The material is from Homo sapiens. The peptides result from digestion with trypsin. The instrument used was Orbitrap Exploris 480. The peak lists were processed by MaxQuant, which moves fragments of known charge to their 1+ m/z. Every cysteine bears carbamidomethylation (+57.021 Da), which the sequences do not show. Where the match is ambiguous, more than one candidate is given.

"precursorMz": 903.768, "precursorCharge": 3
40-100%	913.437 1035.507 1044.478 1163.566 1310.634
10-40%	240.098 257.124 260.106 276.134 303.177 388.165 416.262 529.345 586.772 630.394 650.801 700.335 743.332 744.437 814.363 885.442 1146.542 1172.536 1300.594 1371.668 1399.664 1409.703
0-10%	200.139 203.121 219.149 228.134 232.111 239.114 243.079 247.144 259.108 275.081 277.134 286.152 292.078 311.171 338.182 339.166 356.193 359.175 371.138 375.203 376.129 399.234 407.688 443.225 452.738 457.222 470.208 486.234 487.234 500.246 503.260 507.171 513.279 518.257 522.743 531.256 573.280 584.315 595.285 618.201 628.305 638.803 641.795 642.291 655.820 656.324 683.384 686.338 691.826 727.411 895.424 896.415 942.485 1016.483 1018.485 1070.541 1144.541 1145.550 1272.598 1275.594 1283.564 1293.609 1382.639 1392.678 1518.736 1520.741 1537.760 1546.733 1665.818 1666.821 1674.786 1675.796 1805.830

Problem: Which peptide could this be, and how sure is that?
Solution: DDLRQDAVMQQVFQMCNTLLQR
How sure: 99%
Competing matches: none

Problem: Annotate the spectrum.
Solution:
mz,ion
200.139,QV-28 internal
219.149,VF-28 internal
228.134,QV internal
232.111,MQ-28 internal
247.144,VF internal
257.124,QQ internal
260.106,MQ internal
275.081,CN internal
276.134,FQ internal
286.152,y2-17
292.078,MC internal
303.177,y2
356.193,QQV internal
359.175,VMQ internal
375.203,QVF internal
376.129,CNT internal
388.165,MQQ internal
399.234,y3-17
407.688,b7^2+
416.262,y3
452.738,y7^2+
457.222,b8^2+
487.234,VMQQ internal
500.246,b4
503.260,QQVF internal
507.171,MCNT internal
513.279,DLRQ internal
518.257,y8^2+
522.743,b9^2+
529.345,y4
573.280,y9-18^2+
586.772,b10^2+
628.305,b5
630.394,y5
641.795,b11-18^2+
642.291,b11-17^2+
650.801,b11^2+
655.820,y10^2+
656.324,y10^2+ 13C
691.826,b12-17^2+
700.335,b12^2+
727.411,y6-17
743.332,b6
744.437,y6
814.363,b7
885.442,a8
895.424,b8-18
896.415,b8-17
913.437,b8
1016.483,a9
1018.485,y8-17
1035.507,y8
1044.478,b9
1144.541,a10
1145.550,y9-18
1146.542,y9-17
1163.566,y9
1172.536,b10
1272.598,a11
1283.564,b11-17
1293.609,y10-17
1300.594,b11
1310.634,y10
1371.668,a12
1382.639,b12-17
1392.678,y11-17
1399.664,b12
1409.703,y11
1518.736,a13
1520.741,y12-17
1537.760,y12
1546.733,b13
1665.818,y13
1666.821,y13 13C
1674.786,b14
1675.796,b14 13C
1805.830,b15

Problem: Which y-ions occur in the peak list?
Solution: y2, y3, y4, y5, y6, y7, y8, y9, y10, y11, y12 and y13.

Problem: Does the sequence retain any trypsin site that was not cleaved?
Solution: 1, C-terminal to R4.

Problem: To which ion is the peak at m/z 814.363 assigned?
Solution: m/z 814.363 is labelled b7, which refers to the first 7 residues (DDLRQDA), charge 1+.